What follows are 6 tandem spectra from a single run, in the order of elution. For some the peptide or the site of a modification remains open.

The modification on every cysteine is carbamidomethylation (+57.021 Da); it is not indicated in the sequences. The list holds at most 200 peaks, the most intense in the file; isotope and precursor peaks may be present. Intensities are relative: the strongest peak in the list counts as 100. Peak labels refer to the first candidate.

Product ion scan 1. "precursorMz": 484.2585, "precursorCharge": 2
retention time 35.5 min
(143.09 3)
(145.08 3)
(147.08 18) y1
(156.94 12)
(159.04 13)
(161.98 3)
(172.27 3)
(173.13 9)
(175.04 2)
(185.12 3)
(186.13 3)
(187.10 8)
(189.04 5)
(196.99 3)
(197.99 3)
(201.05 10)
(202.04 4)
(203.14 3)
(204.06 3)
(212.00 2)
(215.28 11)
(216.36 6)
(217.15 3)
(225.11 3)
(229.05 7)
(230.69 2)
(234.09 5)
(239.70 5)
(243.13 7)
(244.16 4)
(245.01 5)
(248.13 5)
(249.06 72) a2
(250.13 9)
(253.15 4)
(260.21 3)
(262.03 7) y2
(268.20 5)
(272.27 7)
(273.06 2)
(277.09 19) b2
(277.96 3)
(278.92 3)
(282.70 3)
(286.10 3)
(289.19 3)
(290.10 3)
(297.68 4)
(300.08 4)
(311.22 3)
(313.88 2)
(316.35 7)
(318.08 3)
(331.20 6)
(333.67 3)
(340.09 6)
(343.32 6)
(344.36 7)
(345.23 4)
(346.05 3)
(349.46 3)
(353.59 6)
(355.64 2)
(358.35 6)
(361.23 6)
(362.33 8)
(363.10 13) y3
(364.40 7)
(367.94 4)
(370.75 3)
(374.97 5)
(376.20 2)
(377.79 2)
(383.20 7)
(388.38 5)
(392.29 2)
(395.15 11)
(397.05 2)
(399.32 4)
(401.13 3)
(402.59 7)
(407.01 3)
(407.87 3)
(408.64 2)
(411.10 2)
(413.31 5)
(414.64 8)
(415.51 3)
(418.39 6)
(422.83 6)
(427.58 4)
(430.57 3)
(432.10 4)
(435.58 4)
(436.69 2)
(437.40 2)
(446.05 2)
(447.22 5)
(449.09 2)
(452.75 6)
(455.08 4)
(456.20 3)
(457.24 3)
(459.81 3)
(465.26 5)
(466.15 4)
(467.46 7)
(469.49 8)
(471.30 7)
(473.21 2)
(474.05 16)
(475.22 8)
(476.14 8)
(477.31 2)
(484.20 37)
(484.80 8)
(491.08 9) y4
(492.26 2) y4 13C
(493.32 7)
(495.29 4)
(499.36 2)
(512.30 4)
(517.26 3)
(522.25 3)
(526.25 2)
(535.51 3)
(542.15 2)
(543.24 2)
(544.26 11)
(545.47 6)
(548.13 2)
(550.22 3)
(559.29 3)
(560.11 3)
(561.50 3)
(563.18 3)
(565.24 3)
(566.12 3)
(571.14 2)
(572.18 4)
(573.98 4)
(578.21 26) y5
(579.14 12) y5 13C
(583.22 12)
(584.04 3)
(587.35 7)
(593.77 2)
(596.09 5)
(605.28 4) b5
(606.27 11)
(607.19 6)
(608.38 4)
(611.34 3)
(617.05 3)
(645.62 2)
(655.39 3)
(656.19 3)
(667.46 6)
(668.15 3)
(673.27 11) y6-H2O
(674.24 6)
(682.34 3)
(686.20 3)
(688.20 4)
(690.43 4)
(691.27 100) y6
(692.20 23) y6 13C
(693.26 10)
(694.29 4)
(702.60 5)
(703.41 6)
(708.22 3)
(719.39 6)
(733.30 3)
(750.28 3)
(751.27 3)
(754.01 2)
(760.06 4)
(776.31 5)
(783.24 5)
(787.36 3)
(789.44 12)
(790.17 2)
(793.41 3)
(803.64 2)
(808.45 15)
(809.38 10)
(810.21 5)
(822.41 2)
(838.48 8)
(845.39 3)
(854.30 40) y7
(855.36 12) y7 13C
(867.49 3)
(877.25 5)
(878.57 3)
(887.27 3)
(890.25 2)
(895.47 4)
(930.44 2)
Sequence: LYLSQTDK
Confidence: very high
Protein match: PspC domain protein (HMPREF0389_01235, D6GSZ8)

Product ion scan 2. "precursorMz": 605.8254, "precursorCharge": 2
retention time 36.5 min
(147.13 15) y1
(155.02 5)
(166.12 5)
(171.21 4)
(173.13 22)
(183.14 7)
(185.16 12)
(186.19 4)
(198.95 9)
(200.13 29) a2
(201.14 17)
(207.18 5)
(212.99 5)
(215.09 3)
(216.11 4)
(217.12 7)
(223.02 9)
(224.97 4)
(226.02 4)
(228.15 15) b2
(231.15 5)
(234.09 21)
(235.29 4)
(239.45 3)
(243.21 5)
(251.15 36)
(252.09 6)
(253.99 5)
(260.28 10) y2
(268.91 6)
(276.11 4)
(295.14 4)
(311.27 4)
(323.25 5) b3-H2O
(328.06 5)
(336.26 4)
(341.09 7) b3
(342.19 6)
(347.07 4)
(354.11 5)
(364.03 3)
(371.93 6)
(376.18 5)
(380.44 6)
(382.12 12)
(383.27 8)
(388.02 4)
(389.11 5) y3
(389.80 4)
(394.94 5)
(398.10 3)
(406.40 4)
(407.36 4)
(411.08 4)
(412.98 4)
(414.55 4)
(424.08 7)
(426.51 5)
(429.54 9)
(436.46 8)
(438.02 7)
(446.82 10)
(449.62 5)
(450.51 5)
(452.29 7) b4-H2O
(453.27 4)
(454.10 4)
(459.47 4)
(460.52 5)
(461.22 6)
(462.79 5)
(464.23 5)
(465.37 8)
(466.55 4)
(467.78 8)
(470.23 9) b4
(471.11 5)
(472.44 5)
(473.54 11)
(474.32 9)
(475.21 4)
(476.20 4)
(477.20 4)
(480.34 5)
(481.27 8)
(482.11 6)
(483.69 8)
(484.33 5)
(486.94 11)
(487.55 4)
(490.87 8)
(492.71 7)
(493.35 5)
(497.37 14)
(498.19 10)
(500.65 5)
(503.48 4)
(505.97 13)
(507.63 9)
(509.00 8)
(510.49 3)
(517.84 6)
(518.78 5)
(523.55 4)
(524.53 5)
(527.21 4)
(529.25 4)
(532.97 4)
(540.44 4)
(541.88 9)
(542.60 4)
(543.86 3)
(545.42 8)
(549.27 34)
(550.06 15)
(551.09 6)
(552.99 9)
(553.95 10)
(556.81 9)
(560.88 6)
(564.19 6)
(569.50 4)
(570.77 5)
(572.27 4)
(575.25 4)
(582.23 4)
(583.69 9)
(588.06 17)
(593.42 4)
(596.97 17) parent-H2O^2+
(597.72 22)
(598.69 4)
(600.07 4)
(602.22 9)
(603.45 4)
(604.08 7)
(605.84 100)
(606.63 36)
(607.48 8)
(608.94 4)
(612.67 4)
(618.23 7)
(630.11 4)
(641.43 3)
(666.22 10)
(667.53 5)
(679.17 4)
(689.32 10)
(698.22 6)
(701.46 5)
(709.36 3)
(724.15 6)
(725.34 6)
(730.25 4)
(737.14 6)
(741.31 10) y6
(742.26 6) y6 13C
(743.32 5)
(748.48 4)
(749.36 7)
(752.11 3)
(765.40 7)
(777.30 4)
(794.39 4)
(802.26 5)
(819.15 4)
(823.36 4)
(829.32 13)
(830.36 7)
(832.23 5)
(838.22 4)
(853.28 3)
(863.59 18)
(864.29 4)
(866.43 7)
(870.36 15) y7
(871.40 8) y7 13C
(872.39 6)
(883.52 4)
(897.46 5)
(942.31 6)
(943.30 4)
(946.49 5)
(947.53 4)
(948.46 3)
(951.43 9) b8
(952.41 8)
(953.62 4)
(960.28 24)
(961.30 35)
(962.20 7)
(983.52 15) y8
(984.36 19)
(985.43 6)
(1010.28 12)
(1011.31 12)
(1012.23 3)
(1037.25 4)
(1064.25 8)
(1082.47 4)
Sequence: NLLEHSQELK
Confidence: moderate

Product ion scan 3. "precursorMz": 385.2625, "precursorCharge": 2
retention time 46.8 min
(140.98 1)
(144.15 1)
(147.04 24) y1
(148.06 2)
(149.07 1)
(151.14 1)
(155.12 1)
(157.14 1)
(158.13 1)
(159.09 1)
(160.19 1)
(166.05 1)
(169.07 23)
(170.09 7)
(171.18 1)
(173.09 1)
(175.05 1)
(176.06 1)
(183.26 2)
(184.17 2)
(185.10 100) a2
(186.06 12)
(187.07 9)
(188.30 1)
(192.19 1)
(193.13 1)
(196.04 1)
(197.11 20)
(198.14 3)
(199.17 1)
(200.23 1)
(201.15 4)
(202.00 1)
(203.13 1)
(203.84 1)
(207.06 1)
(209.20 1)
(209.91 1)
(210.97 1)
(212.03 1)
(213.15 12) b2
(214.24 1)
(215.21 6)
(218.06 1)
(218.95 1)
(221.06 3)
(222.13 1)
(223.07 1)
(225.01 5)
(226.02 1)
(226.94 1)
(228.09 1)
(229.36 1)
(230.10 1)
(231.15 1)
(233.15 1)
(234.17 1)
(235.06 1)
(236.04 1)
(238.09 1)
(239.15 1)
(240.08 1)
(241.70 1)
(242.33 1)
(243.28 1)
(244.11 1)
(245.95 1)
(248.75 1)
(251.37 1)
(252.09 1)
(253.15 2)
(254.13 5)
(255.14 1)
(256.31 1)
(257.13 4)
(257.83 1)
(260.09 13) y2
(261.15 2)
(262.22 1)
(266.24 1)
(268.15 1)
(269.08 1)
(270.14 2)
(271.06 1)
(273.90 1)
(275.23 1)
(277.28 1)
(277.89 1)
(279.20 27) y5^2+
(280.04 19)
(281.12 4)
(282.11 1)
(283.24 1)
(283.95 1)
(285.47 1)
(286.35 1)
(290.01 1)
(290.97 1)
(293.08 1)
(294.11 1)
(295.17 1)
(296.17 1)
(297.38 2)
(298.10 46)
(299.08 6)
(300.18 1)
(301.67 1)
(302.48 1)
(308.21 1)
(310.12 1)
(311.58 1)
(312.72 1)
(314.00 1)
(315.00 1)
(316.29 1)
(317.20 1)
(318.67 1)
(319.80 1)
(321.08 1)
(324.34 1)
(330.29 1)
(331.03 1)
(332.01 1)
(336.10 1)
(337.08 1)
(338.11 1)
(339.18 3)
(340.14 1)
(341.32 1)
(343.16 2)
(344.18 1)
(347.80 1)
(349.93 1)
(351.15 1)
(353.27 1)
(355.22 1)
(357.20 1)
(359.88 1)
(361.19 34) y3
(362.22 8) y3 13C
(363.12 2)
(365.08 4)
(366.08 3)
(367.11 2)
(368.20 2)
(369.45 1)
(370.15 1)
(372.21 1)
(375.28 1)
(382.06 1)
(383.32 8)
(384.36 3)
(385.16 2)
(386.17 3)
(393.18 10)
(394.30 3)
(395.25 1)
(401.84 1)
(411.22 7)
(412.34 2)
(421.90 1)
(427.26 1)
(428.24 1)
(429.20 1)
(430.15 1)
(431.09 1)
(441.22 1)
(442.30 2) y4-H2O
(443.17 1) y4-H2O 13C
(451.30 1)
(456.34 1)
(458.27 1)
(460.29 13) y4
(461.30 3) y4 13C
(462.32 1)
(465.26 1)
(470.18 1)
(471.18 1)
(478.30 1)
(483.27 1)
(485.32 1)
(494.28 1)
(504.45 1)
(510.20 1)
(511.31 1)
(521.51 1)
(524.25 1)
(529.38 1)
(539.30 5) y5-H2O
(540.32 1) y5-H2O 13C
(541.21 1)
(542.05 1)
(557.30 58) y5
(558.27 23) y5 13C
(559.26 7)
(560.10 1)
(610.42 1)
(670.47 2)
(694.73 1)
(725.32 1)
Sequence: VIPVTIK
Confidence: high
Protein match: Efflux transporter, RND family, MFP subunit (HMPREF0389_01562, D6GTX2)

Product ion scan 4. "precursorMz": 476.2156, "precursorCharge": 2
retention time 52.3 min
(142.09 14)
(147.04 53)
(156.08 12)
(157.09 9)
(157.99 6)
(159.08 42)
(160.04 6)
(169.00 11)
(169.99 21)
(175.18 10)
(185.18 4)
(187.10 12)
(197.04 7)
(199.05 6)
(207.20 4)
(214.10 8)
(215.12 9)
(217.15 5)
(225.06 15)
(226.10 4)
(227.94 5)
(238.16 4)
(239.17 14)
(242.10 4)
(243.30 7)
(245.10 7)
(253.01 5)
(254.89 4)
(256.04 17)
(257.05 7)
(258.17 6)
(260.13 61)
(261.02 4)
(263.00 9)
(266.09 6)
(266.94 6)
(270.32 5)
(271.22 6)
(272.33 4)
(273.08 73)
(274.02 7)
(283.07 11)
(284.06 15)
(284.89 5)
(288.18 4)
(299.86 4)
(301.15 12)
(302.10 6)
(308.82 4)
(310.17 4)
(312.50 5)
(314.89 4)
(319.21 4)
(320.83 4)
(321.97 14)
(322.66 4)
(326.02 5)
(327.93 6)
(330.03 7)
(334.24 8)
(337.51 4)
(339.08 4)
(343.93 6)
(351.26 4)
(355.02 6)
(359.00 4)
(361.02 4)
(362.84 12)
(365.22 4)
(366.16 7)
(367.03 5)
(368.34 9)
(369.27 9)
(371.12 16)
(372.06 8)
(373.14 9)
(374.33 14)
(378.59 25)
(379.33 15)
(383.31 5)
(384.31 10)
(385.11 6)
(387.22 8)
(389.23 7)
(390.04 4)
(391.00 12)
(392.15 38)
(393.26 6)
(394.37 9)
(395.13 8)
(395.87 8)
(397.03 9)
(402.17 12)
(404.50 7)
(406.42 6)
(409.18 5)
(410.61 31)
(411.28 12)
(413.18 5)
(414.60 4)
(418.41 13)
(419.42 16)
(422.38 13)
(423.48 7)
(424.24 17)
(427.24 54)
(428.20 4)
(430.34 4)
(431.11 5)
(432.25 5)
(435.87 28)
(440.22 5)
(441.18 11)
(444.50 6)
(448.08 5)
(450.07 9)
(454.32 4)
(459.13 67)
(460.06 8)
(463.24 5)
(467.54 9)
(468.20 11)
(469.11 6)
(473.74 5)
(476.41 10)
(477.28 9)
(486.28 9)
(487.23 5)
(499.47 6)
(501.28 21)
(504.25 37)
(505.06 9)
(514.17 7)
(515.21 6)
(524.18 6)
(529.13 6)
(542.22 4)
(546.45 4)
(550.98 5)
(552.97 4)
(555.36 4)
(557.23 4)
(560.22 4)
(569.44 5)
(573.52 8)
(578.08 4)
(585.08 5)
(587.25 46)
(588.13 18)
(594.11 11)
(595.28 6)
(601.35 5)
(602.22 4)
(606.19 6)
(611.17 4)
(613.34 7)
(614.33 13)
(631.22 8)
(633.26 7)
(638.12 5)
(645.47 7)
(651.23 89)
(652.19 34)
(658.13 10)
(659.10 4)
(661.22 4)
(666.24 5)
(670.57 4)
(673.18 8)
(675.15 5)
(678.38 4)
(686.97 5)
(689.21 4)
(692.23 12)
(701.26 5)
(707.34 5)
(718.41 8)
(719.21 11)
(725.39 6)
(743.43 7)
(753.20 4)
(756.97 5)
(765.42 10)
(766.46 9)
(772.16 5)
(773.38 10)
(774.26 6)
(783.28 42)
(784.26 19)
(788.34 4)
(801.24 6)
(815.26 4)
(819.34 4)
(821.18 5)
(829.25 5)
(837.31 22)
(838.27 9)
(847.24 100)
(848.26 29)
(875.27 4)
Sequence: unidentified

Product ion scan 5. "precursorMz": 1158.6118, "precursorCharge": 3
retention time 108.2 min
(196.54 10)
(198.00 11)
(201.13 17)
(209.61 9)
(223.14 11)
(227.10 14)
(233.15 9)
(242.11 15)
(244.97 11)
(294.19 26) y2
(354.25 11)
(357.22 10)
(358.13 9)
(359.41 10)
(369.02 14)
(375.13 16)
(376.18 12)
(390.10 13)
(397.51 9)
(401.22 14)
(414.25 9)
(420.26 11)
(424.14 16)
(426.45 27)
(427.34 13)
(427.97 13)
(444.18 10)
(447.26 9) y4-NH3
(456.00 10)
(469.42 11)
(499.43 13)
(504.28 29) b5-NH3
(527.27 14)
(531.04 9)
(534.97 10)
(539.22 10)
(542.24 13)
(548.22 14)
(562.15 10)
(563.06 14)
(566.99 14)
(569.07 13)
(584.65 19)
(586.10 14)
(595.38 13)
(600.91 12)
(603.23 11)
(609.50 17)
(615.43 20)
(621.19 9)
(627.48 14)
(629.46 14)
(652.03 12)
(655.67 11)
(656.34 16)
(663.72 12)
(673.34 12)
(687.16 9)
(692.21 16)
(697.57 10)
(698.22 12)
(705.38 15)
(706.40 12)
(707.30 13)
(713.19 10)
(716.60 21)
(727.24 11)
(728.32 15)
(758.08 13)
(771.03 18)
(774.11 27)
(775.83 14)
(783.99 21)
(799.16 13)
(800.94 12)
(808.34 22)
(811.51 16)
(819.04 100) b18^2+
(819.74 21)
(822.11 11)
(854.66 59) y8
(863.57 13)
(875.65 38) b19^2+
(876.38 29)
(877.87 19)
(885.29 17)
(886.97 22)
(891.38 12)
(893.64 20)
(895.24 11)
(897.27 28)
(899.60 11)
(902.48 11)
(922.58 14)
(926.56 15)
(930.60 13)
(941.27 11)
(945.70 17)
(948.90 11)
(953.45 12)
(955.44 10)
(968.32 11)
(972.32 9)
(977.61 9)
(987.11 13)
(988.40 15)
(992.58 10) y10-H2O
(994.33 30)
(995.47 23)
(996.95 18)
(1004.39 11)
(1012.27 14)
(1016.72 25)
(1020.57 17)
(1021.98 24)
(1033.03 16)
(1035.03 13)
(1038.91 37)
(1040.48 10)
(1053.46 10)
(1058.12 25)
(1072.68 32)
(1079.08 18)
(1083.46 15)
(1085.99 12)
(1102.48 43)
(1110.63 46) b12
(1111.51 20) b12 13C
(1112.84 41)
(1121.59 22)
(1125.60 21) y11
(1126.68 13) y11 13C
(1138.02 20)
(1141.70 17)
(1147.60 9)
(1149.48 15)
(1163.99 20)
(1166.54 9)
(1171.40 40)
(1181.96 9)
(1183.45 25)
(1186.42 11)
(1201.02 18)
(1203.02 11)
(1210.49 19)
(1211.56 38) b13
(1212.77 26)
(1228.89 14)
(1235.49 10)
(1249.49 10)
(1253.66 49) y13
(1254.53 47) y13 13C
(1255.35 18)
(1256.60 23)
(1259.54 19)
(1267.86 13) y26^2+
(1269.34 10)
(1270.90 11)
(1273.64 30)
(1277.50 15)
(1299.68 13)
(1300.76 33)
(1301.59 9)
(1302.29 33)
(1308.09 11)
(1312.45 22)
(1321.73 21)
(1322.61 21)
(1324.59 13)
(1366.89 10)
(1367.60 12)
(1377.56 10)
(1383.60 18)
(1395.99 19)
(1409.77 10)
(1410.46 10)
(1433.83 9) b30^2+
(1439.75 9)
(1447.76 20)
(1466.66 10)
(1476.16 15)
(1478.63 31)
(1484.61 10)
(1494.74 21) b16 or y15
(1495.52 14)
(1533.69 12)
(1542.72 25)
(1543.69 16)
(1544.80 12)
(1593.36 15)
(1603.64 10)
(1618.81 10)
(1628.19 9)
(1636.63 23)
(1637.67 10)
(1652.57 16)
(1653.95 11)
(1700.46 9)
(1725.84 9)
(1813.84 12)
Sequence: LPVPNFSAGGVATPADAALMVQLGADGVFVGSGIFK
Confidence: low

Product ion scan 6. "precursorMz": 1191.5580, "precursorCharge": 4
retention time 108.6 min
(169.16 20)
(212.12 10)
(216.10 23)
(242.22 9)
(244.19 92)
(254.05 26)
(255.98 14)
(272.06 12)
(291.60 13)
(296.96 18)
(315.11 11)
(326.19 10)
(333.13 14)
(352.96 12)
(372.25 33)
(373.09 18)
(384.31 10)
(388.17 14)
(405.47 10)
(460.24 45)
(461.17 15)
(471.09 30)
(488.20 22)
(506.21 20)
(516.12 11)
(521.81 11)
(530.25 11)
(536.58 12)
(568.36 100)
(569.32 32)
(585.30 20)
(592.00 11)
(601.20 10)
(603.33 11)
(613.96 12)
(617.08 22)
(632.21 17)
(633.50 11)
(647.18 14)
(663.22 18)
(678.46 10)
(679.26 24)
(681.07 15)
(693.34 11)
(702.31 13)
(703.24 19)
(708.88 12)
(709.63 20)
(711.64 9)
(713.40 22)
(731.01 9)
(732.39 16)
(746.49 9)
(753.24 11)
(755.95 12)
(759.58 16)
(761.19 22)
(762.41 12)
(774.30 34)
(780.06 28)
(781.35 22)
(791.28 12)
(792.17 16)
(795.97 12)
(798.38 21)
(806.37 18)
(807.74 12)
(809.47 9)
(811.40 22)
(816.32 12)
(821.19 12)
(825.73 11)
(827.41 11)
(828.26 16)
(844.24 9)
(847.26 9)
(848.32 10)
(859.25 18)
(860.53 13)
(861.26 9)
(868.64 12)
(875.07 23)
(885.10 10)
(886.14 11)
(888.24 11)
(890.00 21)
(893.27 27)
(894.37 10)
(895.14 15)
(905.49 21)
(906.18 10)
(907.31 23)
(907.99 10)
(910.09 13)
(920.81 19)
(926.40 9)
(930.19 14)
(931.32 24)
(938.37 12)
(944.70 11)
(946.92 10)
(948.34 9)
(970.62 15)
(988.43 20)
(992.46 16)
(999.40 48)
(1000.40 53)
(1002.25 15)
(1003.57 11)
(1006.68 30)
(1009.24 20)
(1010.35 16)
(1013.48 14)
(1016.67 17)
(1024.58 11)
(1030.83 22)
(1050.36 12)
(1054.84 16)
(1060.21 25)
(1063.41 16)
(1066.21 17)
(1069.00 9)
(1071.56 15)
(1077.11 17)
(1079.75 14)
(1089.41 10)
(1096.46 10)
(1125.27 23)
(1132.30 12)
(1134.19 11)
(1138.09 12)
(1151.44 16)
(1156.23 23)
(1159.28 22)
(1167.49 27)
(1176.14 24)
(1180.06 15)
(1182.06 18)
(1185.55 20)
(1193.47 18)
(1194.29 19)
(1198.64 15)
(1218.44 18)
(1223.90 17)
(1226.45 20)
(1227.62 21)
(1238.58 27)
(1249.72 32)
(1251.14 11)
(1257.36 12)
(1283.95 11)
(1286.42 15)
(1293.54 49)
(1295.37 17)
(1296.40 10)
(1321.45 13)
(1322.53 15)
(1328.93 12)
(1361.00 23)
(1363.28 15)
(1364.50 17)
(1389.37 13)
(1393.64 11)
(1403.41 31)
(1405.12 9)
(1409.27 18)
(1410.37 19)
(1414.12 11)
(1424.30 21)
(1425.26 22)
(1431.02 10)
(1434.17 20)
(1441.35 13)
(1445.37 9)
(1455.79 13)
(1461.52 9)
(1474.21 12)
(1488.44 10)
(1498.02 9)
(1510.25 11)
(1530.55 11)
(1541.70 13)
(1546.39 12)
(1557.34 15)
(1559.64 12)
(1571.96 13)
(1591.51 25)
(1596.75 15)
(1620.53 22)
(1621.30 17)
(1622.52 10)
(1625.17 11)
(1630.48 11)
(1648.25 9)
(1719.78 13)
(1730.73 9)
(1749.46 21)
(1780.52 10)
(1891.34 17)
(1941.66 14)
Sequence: none found

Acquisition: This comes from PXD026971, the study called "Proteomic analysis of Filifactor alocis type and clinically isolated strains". Taxonomy: Filifactor alocis. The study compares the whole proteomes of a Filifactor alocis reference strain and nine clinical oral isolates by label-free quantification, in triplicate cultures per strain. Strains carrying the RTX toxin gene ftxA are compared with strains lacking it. Plate-grown cells (FAA, anaerobic, 3 days) suspended in PBS, digested with PreOmics iST kit; nano-LC C18 (EASY-Spray) 110 min gradient, Orbitrap Fusion DDA, HCD ion trap MS/MS; pooled reference sample for Progenesis label-free quantification. Sample details: material: cells; medium: fastidious anaerobe agar; time: 3 days; extract: tryptic digest (PreOmics iST). The protein sample was treated with trypsin for digestion. The instrument in this experiment was Orbitrap Fusion; ions were fragmented by HCD. Fragment m/z values are accurate only to about 0.5.